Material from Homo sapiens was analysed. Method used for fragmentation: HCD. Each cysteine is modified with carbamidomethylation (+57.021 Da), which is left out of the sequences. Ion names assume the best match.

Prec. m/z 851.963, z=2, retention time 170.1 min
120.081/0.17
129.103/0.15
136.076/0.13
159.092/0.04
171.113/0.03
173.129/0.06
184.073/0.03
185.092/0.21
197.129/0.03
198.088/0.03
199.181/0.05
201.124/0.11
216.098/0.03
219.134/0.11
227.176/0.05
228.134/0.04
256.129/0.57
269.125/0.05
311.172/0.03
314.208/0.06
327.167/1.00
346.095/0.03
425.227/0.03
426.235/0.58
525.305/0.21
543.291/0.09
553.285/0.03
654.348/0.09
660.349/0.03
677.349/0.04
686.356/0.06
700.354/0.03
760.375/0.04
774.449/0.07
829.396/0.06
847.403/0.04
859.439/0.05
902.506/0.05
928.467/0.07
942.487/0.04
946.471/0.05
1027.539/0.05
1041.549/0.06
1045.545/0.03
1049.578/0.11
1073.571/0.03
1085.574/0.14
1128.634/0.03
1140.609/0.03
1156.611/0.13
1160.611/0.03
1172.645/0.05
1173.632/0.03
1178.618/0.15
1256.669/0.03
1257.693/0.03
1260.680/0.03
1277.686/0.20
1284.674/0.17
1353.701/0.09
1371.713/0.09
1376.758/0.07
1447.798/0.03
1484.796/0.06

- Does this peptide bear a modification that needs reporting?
  Yes. On the peptide: acetylation on the N-terminus.

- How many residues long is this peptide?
  Length: 16 residues.

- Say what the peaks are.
  219.134 = y2 +LS | 774.449 = y7 | 902.506 = y8 +Q | 1049.578 = y9 +F | 1178.618 = y10 +E | 1277.686 = y11 +V | 1376.758 = y12 +V | 1447.798 = y13 +A | 185.092 = b2 +[+42.0106]-AA | 256.129 = b3 +A | 327.167 = b4 +A | 426.235 = b5 +V | 525.305 = b6 +V | 654.348 = b7 +E | 1085.574 = b10 +FQR | 543.291 = b10++ | 1156.611 = b11 +A | 1284.674 = b12 +Q | 1371.713 = b13 +S | 686.356 = b13++ | 1484.796 = b14 +L | 201.124 = y2-H2O | 314.208 = y3-H2O | 1160.611 = y10-H2O | 1353.701 = b13-H2O | 677.349 = b13-H2O++ | 228.134 = a3 | 1256.669 = a12 | 171.113 = int AV | 198.088 = int QS-H2O | 199.181 = int LL-CO | 216.098 = int QS | 227.176 = int LL | 120.081 = imm(F)

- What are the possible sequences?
  - [+42.0106]-AAAAVVEFQRAQSLLS 99%

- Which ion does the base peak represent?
  The ion b4 accounts for m/z 327.167: the first 4 residues (AAAA), charge 1+.

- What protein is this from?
  26S proteasome non-ATPase regulatory subunit 11 (PSMD11, O00231), residues 2 to 17.